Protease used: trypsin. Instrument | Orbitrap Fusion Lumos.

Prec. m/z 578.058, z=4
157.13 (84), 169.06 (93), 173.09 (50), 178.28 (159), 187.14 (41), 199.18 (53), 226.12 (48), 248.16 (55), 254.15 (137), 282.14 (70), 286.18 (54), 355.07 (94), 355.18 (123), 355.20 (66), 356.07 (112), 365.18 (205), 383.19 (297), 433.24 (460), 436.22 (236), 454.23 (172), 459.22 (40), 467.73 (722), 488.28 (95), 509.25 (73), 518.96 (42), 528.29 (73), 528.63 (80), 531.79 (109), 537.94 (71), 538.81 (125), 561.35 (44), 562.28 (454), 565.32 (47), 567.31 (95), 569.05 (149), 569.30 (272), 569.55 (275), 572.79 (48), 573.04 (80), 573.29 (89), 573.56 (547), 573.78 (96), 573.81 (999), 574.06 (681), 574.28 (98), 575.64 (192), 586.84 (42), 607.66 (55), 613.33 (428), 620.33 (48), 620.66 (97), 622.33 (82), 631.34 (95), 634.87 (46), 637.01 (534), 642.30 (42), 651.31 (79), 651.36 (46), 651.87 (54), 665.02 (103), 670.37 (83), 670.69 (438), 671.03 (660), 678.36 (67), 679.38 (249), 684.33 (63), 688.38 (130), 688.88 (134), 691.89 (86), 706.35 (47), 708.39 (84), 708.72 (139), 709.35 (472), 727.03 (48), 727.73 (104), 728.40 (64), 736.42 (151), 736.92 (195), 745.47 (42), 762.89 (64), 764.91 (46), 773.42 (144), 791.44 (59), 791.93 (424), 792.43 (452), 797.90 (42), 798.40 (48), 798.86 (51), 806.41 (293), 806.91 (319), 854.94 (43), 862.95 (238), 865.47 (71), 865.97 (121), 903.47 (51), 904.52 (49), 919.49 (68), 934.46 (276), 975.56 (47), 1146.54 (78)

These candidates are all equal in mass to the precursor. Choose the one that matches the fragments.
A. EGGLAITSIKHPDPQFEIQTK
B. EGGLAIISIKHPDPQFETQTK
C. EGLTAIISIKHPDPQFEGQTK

Selected: C, EGLTAIISIKHPDPQFEGQTK.

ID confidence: firm, 99%
Assignments:
| m/z | ion |
|---|---|
| 248.16 | y2 |
| 433.24 | y4 |
| 562.28 | y5 |
| 709.35 | y6 |
| 355.18 | y6 2+ |
| 934.46 | y8 |
| 467.73 | y8 2+ |
| 1146.54 | y10 |
| 573.78 | y10 2+ |
| 642.30 | y11 2+ |
| 706.35 | y12 2+ |
| 762.89 | y13 2+ |
| 806.41 | y14 2+ |
| 537.94 | y14 3+ |
| 862.95 | y15 2+ |
| 575.64 | y15 3+ |
| 919.49 | y16 2+ |
| 613.33 | y16 3+ |
| 637.01 | y17 3+ |
| 670.69 | y18 3+ |
| 708.39 | y19 3+ |
| 688.38 | b13 2+ |
| 459.22 | y8-NH3 2+ |
| 797.90 | y14-NH3 2+ |
| 169.06 | b2-H2O |
| 282.14 | b3-H2O |
| 383.19 | b4-H2O |
| 454.23 | b5-H2O |
| 567.31 | b6-H2O |
| 679.38 | b13-H2O 2+ |
| 728.40 | b14-NH3 2+ |
| 791.93 | b15-H2O 2+ |
| 865.47 | b16-H2O 2+ |
| 573.56 | prec-H2O 4+ |
| 573.81 | prec-NH3 4+ |
| 173.09 | internal TA |
| 226.12 | internal PQ |
| 286.18 | internal LTA |
| 574.06 | prec-NH3 4+ isotope |
| 574.28 | y10 2+ isotope |
| 671.03 | y18 3+ isotope |
| 688.88 | b13 2+ isotope |
| 708.72 | y19 3+ isotope |
| 792.43 | b15-H2O 2+ isotope |
| 798.40 | y14-NH3 2+ isotope |
| 806.91 | y14 2+ isotope |
| 865.97 | b16-H2O 2+ isotope |